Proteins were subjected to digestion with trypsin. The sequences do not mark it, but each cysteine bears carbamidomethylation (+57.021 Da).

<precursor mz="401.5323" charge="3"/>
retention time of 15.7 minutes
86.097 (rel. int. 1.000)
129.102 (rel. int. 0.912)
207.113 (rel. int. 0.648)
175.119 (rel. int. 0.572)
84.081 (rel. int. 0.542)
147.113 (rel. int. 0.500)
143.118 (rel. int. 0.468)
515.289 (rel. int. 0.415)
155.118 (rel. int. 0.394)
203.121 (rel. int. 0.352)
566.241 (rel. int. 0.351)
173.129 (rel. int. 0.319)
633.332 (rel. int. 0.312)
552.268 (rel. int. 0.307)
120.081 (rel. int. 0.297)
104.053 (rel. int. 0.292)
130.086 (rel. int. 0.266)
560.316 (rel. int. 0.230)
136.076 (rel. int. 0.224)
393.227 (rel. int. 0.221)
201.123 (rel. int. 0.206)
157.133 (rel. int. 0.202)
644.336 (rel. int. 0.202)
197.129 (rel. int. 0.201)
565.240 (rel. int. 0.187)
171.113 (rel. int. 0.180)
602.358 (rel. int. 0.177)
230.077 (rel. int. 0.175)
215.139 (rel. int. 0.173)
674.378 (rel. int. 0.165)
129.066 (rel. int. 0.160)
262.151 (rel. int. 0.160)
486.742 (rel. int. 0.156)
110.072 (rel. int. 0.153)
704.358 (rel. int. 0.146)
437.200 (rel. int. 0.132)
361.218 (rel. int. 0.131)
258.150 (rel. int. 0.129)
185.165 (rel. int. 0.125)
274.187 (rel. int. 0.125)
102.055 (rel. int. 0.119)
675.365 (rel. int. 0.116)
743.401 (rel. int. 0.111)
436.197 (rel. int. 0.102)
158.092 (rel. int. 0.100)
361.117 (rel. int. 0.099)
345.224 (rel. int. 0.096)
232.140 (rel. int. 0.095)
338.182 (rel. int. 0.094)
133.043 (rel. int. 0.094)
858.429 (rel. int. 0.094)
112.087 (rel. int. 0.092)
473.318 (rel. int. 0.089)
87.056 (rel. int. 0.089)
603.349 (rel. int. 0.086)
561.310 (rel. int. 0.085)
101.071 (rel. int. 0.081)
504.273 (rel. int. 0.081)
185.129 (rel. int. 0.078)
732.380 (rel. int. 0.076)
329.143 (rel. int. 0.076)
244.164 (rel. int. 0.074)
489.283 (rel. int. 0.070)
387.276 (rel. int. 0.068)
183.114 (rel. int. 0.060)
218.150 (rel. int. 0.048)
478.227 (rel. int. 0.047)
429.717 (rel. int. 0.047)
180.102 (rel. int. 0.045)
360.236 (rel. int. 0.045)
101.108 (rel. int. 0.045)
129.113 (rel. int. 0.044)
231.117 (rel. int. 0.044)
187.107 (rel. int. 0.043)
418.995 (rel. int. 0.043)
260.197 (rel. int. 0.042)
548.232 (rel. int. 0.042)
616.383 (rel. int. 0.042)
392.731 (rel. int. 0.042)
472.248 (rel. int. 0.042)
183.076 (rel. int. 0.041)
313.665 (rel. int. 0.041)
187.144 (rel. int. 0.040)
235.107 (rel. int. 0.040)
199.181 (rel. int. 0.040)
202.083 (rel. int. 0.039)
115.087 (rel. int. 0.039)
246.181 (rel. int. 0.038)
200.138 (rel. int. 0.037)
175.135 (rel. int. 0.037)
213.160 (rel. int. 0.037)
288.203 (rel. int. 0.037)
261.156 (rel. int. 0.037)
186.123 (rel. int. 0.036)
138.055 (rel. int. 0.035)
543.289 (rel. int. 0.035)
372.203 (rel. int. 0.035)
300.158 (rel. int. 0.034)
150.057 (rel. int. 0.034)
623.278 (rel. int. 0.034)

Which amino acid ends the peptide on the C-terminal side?
The residue is arginine (R).

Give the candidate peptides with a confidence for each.
VMNDVEPKDR
Assignment confidence: very high, 99%

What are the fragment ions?
175.119 = y1 | 515.289 = y4 | 258.150 = y4²⁺ | 644.336 = y5 | 743.401 = y6 | 372.203 = y6²⁺ | 858.429 = y7 | 429.717 = y7²⁺ | 486.742 = y8²⁺ | 552.268 = y9²⁺ | 231.117 = b2 | 158.092 = y1-NH3 | 313.665 = y5-H2O²⁺ | 478.227 = y8-NH3²⁺ | 203.121 = a2 | 84.081 = imm(K-NH3) | 87.056 = imm(N) | 101.108 = imm(K) | 102.055 = imm(E) | 104.053 = imm(M) | 112.087 = imm(R-NH3) | 129.113 = imm(R)

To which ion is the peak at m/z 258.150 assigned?
The peak at m/z 258.150 is the ion y4²⁺, which here means the last 4 residues (PKDR), charge 2+.

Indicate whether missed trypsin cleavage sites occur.
1; cleavage was missed after K8.